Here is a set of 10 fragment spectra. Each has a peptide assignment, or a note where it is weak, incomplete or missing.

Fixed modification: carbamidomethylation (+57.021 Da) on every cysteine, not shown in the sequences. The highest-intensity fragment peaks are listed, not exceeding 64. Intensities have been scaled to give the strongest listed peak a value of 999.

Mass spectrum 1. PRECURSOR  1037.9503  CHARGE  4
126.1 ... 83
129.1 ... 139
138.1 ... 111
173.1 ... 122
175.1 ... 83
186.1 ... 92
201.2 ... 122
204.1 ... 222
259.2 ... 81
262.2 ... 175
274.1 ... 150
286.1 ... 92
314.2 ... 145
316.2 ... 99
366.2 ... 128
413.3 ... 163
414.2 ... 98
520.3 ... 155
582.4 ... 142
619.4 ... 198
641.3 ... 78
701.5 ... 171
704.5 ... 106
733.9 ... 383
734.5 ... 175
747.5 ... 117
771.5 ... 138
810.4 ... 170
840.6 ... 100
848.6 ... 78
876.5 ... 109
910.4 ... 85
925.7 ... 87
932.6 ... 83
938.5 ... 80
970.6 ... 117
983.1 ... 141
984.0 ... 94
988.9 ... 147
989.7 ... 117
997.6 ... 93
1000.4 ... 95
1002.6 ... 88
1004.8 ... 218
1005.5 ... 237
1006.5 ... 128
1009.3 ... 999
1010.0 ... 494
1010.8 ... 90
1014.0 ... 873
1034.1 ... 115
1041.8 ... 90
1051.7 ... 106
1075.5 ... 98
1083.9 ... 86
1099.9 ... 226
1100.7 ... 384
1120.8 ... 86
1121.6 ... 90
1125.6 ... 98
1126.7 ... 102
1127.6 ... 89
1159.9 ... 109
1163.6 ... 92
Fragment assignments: 175.1 is y1, 262.2 is y2, 520.3 is y4, 619.4 is y5, 747.5 is y6, 876.5 is y7, 1005.5 is y8, 1163.6 is y10, 582.4 is y10 2+, 704.5 is y12 2+, 983.1 is y17 2+, 1051.7 is y18 2+, 1099.9 is y19 2+, 733.9 is y19 3+, 1159.9 is y30 3+, 201.2 is b2, 810.4 is b7, 1125.6 is b10, 938.5 is y25-H3PO4 3+, 173.1 is a2, 1006.5 is y8 isotope
Call: SLEETLHTVDLS[Phospho]SDDDLPHDEEALEDSAEEKVEESR 50% or SLEETLHTVDLSS[Phospho]DDDLPHDEEALEDSAEEKVEESR 40% or SLEETLHT[Phospho]VDLSSDDDLPHDEEALEDSAEEKVEESR 5%
These differ only in where the modification sits.
Protein: Caveolae-associated protein 2 (CAVIN2, O95810) | Protein positions: 192-227 | Organism: Homo sapiens

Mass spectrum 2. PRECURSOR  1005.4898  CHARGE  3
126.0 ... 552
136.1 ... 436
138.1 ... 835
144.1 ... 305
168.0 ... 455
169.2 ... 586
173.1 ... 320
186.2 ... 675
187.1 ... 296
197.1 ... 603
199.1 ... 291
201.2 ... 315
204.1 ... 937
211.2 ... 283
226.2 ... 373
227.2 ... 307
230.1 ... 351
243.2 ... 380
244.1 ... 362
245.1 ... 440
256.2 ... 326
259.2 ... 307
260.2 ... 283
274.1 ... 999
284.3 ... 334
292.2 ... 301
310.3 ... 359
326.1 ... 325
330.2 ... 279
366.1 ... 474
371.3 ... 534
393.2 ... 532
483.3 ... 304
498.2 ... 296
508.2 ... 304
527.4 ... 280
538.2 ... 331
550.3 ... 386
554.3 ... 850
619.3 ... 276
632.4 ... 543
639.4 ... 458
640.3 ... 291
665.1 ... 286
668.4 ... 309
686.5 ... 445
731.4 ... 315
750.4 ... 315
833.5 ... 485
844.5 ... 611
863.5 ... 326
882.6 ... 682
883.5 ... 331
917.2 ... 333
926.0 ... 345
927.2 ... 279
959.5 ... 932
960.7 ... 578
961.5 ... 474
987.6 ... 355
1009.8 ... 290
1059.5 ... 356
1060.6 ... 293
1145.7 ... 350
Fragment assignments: 260.2 is y2, 632.4 is y5, 731.4 is y6, 844.5 is y7, 959.5 is y8, 1145.7 is y10, 882.6 is y15 2+, 926.0 is y16 2+, 1009.8 is y18 2+, 245.1 is b2, 554.3 is b5, 750.4 is b7-H2O, 330.2 is a3
Call: EDLPVITIDPASPQS[Phospho]PESVDLVNEELK 70% or EDLPVITIDPAS[Phospho]PQSPESVDLVNEELK 25%
These differ only in where the modification sits.
Protein: Sodium/hydrogen exchanger 1 (SLC9A1, P19634) | Protein positions: 712-738 | Organism: Homo sapiens

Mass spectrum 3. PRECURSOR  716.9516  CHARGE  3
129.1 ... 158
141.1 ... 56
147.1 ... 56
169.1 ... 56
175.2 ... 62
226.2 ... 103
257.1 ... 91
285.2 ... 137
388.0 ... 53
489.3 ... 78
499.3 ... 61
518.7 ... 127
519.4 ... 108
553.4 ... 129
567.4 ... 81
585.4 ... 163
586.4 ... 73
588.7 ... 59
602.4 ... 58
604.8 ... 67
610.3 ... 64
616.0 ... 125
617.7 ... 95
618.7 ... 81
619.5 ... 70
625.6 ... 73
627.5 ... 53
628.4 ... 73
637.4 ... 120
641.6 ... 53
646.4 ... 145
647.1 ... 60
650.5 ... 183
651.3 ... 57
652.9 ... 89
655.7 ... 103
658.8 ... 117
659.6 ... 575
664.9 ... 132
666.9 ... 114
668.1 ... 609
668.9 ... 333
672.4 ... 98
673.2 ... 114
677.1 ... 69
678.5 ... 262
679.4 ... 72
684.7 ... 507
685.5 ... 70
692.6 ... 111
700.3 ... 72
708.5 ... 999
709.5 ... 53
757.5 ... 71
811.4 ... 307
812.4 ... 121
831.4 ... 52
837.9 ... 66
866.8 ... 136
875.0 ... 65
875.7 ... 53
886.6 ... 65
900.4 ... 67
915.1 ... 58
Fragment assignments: 147.1 is y1, 499.3 is y4, 628.4 is y5, 757.5 is y6, 886.6 is y7, 811.4 is y14 2+, 285.2 is b2, 129.1 is y1-H2O, 610.3 is y5-H2O, 257.1 is a2 or y2-H2O
Call: HFY[Phospho]SSSESEEEEESHKK 25% or HFYS[Phospho]SSESEEEEESHKK 25% or HFYSSSES[Phospho]EEEEESHKK 20% or HFYSS[Phospho]SESEEEEESHKK 15%
These differ only in where the modification sits.
Protein: SH3-containing GRB2-like protein 3-interacting protein 1 (SGIP1, Q9BQI5) | Protein positions: 100-116 | Organism: Homo sapiens

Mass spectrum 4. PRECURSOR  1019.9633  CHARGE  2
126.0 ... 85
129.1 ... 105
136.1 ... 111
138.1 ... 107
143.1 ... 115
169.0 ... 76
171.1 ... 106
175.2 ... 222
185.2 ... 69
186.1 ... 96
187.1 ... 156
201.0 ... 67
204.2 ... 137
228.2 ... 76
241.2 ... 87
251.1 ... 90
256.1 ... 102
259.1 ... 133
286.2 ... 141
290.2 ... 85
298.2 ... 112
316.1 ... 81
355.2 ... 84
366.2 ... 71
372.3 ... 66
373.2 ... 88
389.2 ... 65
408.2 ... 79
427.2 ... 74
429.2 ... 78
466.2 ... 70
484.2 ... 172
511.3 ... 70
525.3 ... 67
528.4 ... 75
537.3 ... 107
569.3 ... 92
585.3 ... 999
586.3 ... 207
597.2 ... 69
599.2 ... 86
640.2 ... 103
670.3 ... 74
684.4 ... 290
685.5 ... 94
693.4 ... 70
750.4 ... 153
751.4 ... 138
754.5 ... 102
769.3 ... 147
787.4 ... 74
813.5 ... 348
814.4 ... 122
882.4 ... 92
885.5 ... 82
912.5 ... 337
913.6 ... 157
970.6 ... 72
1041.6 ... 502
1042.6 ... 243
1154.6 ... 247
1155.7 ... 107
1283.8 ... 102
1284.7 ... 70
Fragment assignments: 175.2 is y1, 290.2 is y2, 389.2 is y3, 585.3 is y5, 684.4 is y6, 813.5 is y7, 912.5 is y8, 1041.6 is y9, 1154.6 is y10, 1283.8 is y11, 750.4 is y13 2+, 171.1 is b2, 286.2 is b3, 373.2 is b4, 885.5 is b8, 372.3 is y3-NH3, 355.2 is b4-H2O, 787.4 is b8-H3PO4, 143.1 is a2, 599.2 is a6, 586.3 is y5 isotope, 685.5 is y6 isotope, 814.4 is y7 isotope, 913.6 is y8 isotope, 1042.6 is y9 isotope, 1155.7 is y10 isotope, 1284.7 is y11 isotope
Call: AVDSS[Phospho]SEEIEVEVPVVDR 50% or AVDSSS[Phospho]EEIEVEVPVVDR 35% or AVDS[Phospho]SSEEIEVEVPVVDR 10%
These differ only in where the modification sits.
Protein: Soluble lamin-associated protein of 75 kDa (FAM169A, Q9Y6X4) | Protein positions: 632-649 | Organism: Homo sapiens

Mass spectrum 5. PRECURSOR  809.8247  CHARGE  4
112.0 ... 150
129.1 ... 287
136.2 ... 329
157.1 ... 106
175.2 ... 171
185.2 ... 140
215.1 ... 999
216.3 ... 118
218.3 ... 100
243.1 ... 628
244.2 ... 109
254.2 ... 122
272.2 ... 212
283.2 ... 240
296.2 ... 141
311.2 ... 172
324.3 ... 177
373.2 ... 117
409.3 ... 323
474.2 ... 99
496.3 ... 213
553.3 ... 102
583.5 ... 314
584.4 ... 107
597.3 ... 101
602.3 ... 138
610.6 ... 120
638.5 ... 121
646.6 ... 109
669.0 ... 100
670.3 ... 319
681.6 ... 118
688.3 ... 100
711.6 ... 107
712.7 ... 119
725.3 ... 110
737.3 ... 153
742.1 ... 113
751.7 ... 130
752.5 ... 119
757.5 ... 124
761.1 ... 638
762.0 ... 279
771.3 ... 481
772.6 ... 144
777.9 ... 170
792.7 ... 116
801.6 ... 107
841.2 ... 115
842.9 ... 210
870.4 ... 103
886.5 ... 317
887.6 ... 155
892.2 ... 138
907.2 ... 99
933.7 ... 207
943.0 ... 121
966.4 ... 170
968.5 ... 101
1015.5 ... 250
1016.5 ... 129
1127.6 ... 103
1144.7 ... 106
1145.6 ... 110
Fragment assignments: 175.2 is y1, 409.3 is y3, 496.3 is y4, 583.5 is y5, 670.3 is y6, 771.3 is y7, 886.5 is y8, 1015.5 is y9, 1144.7 is y10, 892.2 is y16 2+, 243.1 is b2, 324.3 is b3-H2O, 597.3 is b6-H2O, 215.1 is a2, 584.4 is y5 isotope, 887.6 is y8 isotope
Call: ELVGDTGSQEGDHEPS[Phospho]GSETEEDTSSSPHR 45% or ELVGDTGSQEGDHEPSGS[Phospho]ETEEDTSSSPHR 40% or ELVGDTGSQEGDHEPSGSET[Phospho]EEDTSSSPHR 10%
These differ only in where the modification sits.
Protein: Small integral membrane protein 13 (SMIM13, P0DJ93) | Protein positions: 43-72 | Organism: Homo sapiens

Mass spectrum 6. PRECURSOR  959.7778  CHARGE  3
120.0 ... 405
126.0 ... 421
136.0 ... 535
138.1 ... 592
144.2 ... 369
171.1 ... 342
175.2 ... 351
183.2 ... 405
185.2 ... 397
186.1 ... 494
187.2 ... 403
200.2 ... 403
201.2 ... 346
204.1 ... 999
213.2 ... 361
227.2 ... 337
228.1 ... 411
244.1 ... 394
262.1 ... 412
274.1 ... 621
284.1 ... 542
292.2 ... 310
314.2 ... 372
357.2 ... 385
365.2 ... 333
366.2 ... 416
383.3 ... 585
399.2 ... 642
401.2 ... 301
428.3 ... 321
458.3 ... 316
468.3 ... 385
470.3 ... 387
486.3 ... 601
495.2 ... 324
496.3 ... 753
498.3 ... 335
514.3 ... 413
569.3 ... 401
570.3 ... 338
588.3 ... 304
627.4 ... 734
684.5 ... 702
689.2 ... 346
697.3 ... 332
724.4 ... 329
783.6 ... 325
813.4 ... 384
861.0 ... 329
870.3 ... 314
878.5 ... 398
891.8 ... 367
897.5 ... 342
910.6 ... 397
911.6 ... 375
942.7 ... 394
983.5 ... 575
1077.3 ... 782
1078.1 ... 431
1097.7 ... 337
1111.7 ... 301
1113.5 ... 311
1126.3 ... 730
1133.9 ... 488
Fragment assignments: 175.2 is y1, 262.1 is y2, 399.2 is y3, 498.3 is y4, 569.3 is y5, 813.4 is y7, 983.5 is y9, 891.8 is y16 2+, 1126.3 is y21 2+, 213.2 is b2, 314.2 is b3, 401.2 is b4, 514.3 is b5, 627.4 is b6, 185.2 is a2, 684.5 is b7 or y6, 1097.7 is y20 2+ or b21 2+
Call: DPTSLLGVLQAEADSTS[Phospho]EGLEDAVHSR 40% or DPTSLLGVLQAEADS[Phospho]TSEGLEDAVHSR 35% or DPTSLLGVLQAEADST[Phospho]SEGLEDAVHSR 25%
These differ only in where the modification sits.
Protein: Inverted formin-2 (INF2, Q27J81) | Protein positions: 1133-1159 | Organism: Homo sapiens

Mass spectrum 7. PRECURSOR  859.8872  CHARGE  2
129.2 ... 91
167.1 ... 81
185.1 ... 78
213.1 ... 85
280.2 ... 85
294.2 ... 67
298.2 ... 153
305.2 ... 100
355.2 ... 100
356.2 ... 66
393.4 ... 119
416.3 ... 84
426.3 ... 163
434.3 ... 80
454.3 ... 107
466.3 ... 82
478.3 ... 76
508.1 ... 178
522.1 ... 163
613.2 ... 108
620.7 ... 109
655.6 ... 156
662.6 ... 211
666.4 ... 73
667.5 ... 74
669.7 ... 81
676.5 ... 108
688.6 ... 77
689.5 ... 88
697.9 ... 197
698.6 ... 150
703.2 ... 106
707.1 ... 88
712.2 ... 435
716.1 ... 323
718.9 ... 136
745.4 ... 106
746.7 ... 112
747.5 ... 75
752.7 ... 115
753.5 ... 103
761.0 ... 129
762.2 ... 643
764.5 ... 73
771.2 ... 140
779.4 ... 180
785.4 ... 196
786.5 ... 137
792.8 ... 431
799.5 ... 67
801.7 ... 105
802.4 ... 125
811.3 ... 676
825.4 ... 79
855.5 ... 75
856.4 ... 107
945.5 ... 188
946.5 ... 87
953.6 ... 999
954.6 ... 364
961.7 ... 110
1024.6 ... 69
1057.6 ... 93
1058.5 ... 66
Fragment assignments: 305.2 is y3, 434.3 is y4, 676.5 is y6, 185.1 is b2, 298.2 is b3, 416.3 is y4-H2O, 745.4 is y7-H3PO4, 825.4 is y7-H2O, 1057.6 is y10-H3PO4, 167.1 is b2-H2O, 280.2 is b3-H2O, 466.3 is b5-H3PO4, 945.5 is b9-H3PO4, 811.3 is prec-H3PO4 2+, 946.5 is b9-H3PO4 isotope
Call: SPLVS[Phospho]PSKS[Phospho]LEEGTK 70% or SPLVS[Phospho]PS[Phospho]KSLEEGTK 25%
These differ only in where the modification sits.
Protein: Beta-adducin (ADD2, P35612) | Protein positions: 613-627 | Organism: Homo sapiens

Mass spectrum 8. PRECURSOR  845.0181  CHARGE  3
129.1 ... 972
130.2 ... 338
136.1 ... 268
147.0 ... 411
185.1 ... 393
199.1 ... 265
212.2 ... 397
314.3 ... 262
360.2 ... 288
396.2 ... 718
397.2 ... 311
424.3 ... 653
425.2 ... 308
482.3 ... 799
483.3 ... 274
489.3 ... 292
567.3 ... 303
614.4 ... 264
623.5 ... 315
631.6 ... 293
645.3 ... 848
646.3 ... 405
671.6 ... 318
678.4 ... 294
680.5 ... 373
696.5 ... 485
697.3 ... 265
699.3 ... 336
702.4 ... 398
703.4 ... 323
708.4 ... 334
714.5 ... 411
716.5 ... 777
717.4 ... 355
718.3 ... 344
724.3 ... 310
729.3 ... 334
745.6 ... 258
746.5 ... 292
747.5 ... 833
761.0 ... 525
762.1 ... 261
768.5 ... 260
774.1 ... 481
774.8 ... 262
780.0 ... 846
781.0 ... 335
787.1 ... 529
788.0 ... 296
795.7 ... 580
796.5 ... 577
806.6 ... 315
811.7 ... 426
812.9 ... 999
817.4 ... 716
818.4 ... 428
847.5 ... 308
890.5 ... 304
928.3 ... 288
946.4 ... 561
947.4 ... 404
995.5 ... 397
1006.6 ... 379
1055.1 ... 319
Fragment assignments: 147.0 is y1, 360.2 is y3, 489.3 is y4, 645.3 is y6, 716.5 is y7, 817.4 is y8, 946.4 is y9, 482.3 is b4, 708.4 is b6, 995.5 is b9, 129.1 is y1-H2O, 199.1 is b2-NH3, 745.6 is b13-H3PO4 2+, 483.3 is b4 isotope, 646.3 is y6 isotope, 717.4 is y7 isotope, 818.4 is y8 isotope, 947.4 is y9 isotope
Call: KSEHPESSLS[Phospho]S[Phospho]EEETAGVENVK 40% or KSEHPES[Phospho]S[Phospho]LSSEEETAGVENVK 20% or KSEHPES[Phospho]SLS[Phospho]SEEETAGVENVK 10% or KSEHPESS[Phospho]LS[Phospho]SEEETAGVENVK 10% or another sequence or form 20%
These differ only in where the modification sits.

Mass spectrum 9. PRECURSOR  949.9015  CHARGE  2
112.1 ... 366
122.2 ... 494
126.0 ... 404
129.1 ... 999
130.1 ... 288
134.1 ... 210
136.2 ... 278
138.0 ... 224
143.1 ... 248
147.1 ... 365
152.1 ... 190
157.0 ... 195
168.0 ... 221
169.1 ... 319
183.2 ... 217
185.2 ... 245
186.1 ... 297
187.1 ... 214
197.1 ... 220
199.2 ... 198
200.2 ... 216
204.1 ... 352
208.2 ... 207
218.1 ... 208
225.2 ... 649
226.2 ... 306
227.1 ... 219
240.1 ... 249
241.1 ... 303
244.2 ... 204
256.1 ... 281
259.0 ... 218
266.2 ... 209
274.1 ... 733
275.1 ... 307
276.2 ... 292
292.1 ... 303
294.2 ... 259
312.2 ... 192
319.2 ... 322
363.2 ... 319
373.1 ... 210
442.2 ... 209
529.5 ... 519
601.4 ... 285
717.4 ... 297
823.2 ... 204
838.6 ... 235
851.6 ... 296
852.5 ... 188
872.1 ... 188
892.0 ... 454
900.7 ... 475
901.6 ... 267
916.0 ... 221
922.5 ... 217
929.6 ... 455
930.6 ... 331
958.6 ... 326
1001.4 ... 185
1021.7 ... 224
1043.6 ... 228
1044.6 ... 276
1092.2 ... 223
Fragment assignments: 147.1 is y1, 218.1 is y2, 319.2 is y3, 529.5 is y5, 717.4 is y7, 929.6 is y9, 1043.6 is y10, 225.2 is b2, 312.2 is b3, 129.1 is y1-H2O, 200.2 is y2-H2O, 294.2 is b3-H2O, 197.1 is a2, 900.7 is prec-H3PO4 2+, 930.6 is y9 isotope
Call: SHSS[Phospho]PS[Phospho]LNPDTSPITAK 60% or SHS[Phospho]S[Phospho]PSLNPDTSPITAK 30% or SHS[Phospho]SPS[Phospho]LNPDTSPITAK 10%
These differ only in where the modification sits.
Protein: PH and SEC7 domain-containing protein 3 (PSD3, Q9NYI0) | Protein positions: 1009-1025 | Organism: Homo sapiens

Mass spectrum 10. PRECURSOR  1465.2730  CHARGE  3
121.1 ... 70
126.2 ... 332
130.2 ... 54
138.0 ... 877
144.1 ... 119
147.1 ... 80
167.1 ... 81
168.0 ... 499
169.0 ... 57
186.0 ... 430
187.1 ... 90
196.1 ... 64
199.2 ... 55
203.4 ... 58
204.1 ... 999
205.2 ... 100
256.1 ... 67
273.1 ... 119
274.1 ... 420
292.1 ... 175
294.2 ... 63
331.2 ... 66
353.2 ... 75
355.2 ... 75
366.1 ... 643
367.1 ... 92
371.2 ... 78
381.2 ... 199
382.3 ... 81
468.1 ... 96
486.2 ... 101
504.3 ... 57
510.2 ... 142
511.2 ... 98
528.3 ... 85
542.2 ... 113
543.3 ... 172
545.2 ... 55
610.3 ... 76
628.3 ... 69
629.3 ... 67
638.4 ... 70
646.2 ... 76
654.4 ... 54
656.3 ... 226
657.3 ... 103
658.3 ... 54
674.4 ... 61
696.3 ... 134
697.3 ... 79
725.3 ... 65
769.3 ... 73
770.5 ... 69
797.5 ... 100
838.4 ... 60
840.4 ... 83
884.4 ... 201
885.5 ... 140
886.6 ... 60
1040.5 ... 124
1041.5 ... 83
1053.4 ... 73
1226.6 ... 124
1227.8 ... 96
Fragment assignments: none
Call: no reliable match

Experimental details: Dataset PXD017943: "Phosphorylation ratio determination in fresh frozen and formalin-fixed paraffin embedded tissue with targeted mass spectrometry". The biological material was derived from Homo sapiens. MS used: Orbitrap Fusion Lumos. Fragment masses are of low resolution, good to about 0.5 m/z.